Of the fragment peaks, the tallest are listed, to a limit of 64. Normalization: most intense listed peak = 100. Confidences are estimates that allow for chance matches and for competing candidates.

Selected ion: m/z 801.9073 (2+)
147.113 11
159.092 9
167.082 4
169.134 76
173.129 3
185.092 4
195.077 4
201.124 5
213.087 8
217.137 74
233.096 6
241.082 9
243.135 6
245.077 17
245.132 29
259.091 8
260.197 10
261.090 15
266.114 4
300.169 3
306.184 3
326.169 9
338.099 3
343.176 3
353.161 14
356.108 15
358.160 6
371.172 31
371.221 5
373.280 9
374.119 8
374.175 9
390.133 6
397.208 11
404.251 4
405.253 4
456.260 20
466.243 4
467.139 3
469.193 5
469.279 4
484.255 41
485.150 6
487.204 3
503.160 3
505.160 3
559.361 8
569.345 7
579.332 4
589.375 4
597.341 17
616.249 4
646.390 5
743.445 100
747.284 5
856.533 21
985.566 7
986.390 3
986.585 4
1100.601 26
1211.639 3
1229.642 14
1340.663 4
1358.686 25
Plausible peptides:
- LMEEDELPSWIIK [99%]
Mods: none
Theoretical neutral mass: 1601.8011 Da
Precursor error: -0.7 ppm
Explained intensity: 74%
Cleavages seen: 11 of 12
Observed mass: 1601.800 Da
Order taken from the database: L1-M2
Fragment annotation: 743.445 = y6 | 217.137 = a2 | 484.255 = internal-LPSW | 371.172 = internal-PSW | 245.132 = b2 | 1100.601 = y9 | 1358.686 = y11 | 856.533 = y7 | 597.341 = internal-PSWII | 245.077 = internal-ED | 261.090 = internal-ME | 356.108 = internal-EED-H2O | 1229.642 = y10 | 353.161 = internal-PSW-H2O | 147.113 = y1 | 260.197 = y2 | 159.092 = immonium W | 374.175 = b3 | 373.280 = y3 | 241.082 = internal-EE-H2O | 374.119 = internal-EED | 259.091 = internal-EE | 559.361 = y4 | 985.566 = y8 | 358.160 = internal-DEL | 233.096 = internal-ME-CO | 243.135 = internal-EL | 390.133 = internal-MEE | 747.284 = b6 | 646.390 = y5 | 1340.663 = y11-H2O | 185.092 = internal-PS | 167.082 = internal-PS-H2O | 505.160 = internal-MEED | 487.204 = internal-EDEL | 300.169 = internal-WI | 1211.639 = y10-H2O | 503.160 = internal-EEDE

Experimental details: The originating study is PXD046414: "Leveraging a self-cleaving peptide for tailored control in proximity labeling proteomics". The sample derives from Homo sapiens. Recorded for this sample: material: cells; extract: streptavidin pull-down of biotinylated proteins. Digested with trypsin. The peptides were measured on Q Exactive HF. The software merged each recognised isotope cluster into one peak at charge 1.